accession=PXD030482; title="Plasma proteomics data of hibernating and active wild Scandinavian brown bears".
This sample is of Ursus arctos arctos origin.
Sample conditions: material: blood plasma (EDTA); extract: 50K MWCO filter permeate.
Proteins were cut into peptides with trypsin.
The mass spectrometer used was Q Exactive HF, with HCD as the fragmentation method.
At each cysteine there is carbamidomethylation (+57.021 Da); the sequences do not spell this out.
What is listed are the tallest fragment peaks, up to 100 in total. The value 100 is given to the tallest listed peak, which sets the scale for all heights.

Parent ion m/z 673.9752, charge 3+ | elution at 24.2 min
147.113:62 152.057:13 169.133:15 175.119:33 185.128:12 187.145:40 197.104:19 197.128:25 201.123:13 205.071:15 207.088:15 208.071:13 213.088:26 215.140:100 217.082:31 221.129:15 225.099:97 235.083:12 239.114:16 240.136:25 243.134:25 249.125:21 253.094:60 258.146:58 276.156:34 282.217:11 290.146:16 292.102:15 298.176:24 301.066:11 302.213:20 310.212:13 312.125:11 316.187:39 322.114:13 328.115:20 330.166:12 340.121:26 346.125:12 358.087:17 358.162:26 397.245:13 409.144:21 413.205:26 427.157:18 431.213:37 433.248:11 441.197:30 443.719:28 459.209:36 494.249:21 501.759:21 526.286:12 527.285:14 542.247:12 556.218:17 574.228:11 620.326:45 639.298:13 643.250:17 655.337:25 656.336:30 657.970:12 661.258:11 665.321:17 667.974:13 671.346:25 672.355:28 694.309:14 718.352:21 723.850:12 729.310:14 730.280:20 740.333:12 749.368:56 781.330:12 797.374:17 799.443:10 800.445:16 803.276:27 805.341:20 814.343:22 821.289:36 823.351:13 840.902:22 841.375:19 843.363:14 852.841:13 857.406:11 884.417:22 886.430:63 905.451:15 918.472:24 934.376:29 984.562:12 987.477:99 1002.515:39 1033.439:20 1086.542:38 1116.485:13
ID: S(fo)HSSFSCLVTHEGSTVEK (prob. 45%) / (fo)-SHSSFSCLVTHEGSTVEK (prob. 30%) / SHS(fo)SFSCLVTHEGSTVEK (prob. 10%)
These differ only in where the modification sits.
Measured neutral mass: 2018.904 Da
Peak labels, taking the likeliest candidate:
y1 147.11
internal VT 201.12
a2 225.10
b2-H2O 235.08
internal TH 239.11
b2 253.09
y2-H2O 258.15
y2 276.16
b3-H2O 322.11
internal TVE 330.17
b4-H2O 409.14
b4 427.16
y8^2 443.72
b5-H2O 556.22
b5 574.23
y6 620.33
b6-H2O 643.25
b6 661.26
parent-H2O^3 667.97
y13^2 723.85
b13^2 729.31
y7 749.37
b7-H2O 803.28
b15-H2O^2 814.34
b7 821.29
b15^2 823.35
y15^2 840.90
y16^2 884.42
y8 886.43
b8 934.38
y9 987.48
b9 1033.44
y10 1086.54
b10-H2O 1116.49